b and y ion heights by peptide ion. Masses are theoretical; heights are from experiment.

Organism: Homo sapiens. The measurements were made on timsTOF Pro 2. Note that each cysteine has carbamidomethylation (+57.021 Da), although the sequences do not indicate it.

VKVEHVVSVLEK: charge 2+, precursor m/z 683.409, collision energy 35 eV
276.155	35	y2
327.239	100	b3
389.239	42	y3
456.282	63	b4
488.308	87	y4
575.340	44	y5
593.341	65	b5
674.408	85	y6
692.409	35	b6
773.477	35	y7
791.477	16	b7
878.509	45	b8
910.536	50	y8
977.578	68	b9
1039.578	19	y9
1090.662	21	b10
1138.647	18	y10
1219.704	32	b11

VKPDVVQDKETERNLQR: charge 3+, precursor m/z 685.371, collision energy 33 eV
458.752	28	y7(2+)
530.305	24	y4
587.320	42	y9(2+)
644.834	7	y10(2+)
686.406	27	y5
708.863	30	y11(2+)
758.397	35	y12(2+)
766.446	7	b7
807.932	56	y13(2+)
865.445	33	y14(2+)
881.473	15	b8
913.971	100	y15(2+)
916.496	23	y7
1173.633	8	y9

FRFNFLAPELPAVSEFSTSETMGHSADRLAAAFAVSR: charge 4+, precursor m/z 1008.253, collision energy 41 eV
624.346	49	y12(2+)
736.392	34	y14(2+)
751.911	100	b13(2+)
830.423	15	y16(2+)
880.947	36	y17(2+)
896.478	31	b7
1083.024	36	y21(2+)
1122.573	15	b9
1156.558	48	y22(2+)
1221.079	39	y23(2+)
1235.657	72	b10
1264.595	46	y24(2+)
1398.174	79	y27(2+)

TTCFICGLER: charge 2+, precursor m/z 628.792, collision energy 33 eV
363.133	38	b3
474.267	39	y4
510.202	28	b4
634.298	83	y5
747.382	65	y6
894.450	100	y7
1054.481	53	y8
1155.529	54	y9

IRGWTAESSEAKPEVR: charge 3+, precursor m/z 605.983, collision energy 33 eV
274.187	28	y2
403.230	15	y3
414.732	64	y7(2+)
500.283	33	y4
513.293	13	b4
628.378	15	y5
685.378	52	b6
699.415	61	y6
814.421	60	b7
915.489	17	y8
1002.521	17	y9
1188.564	100	b11
1202.601	60	y11

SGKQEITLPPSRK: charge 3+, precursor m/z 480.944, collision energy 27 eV
487.299	75	y4
530.257	88	b5
584.352	100	y5
744.389	62	b7
798.483	75	y7

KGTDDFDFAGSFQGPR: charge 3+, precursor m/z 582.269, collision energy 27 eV
329.193	50	y3
457.252	57	y4
499.217	62	b9(2+)
517.225	54	b5
527.727	50	b10(2+)
571.243	89	b11(2+)
604.320	79	y5
664.294	44	b6
691.352	29	y6
748.374	100	y7
779.321	70	b7
780.342	44	y14(2+)
819.411	29	y8
926.389	53	b8
997.426	48	b9
1054.448	30	b10

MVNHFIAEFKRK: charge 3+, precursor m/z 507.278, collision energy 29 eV
315.147	39	b5(2+)
345.159	39	b3
389.732	66	y6(2+)
482.218	27	b4
578.377	54	y4
588.338	49	y9(2+)
629.286	22	b5
645.359	100	y10(2+)
707.420	67	y5
778.457	96	y6
813.408	29	b7
891.541	53	y7
1038.609	11	y8
1289.711	37	y10

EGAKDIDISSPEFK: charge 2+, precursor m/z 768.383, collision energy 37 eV
258.108	27	b3
294.181	12	y2
501.230	100	b5
520.277	24	y4
607.309	61	y5
614.314	46	b6
694.341	49	y6
729.341	30	b7
807.425	24	y7
842.425	16	b8
922.452	63	y8
1016.490	67	b10
1035.536	42	y9
1150.563	61	y10
1242.585	12	b12
1278.658	42	y11

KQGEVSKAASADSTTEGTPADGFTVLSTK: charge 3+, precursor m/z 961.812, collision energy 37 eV
257.161	79	b2
335.193	36	y3
448.277	59	y4
519.777	100	y10(2+)
542.293	27	b5
547.345	14	y5
568.303	13	y11(2+)
586.799	63	b12(2+)
618.827	64	y12(2+)
630.315	14	b13(2+)
647.338	45	y13(2+)
762.383	60	y15(2+)
795.461	17	y7
795.884	51	b16(2+)
824.395	54	b17(2+)
828.457	46	b8
852.483	54	y8
874.919	68	b18(2+)
967.509	13	y9
992.971	63	y20(2+)
1016.477	64	b21(2+)
1038.547	13	y10
1135.599	42	y11
1169.046	26	b24(2+)
1236.647	28	y12
1293.668	33	y13
1314.138	76	y27(2+)
1360.670	38	b14
1378.167	63	y28(2+)
1422.711	56	y14
1624.807	40	y16

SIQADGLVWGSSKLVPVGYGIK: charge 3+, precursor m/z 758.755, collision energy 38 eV
260.197	40	y2
317.218	66	y3
329.182	100	b3
367.216	17	y7(2+)
400.219	28	b4
515.246	13	b5
537.303	38	y5
580.856	38	y11(2+)
624.372	61	y12(2+)
636.372	26	y6
652.882	32	y13(2+)
733.424	89	y7
745.922	45	y14(2+)
795.456	71	y15(2+)
832.493	16	y8
880.509	68	y17(2+)
938.022	12	y18(2+)
945.577	26	y9
973.541	73	y19(2+)
979.523	13	b19(2+)
1037.570	51	y20(2+)
1073.672	13	y10
1247.736	28	y12
1304.757	55	y13
1442.764	57	b14
1490.837	49	y14

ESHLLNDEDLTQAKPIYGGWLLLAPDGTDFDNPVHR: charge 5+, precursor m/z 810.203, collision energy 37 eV
354.141	6	b3
411.246	27	y3
467.225	34	b4
469.714	7	b8(2+)
508.299	17	y4
579.270	28	y10(2+)
580.309	6	b5
583.770	19	b10(2+)
622.342	25	y5
636.784	14	y11(2+)
685.310	100	y12(2+)
720.829	33	y13(2+)
733.842	28	b13(2+)
737.369	38	y6
777.371	30	y14(2+)
833.913	21	y15(2+)
884.437	23	y7
890.455	27	y16(2+)
999.464	14	y8
1041.510	34	b19(2+)
1100.512	6	y9
1134.550	16	b20(2+)
1166.532	16	b10
1191.092	33	b21(2+)
1247.634	14	b22(2+)
1272.560	25	y11
1369.613	13	y12

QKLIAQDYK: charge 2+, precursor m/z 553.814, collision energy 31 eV
310.176	100	y2
425.203	14	y3
553.262	32	y4
624.299	64	y5
682.425	42	b6
737.383	57	y6
850.467	56	y7
960.515	68	b8

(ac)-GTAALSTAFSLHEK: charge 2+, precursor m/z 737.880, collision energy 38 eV
272.124	100	b3
276.155	57	y2
715.362	95	b8
932.484	69	y8
1199.605	47	b12
1203.637	67	y11
1274.674	14	y12
1328.648	26	b13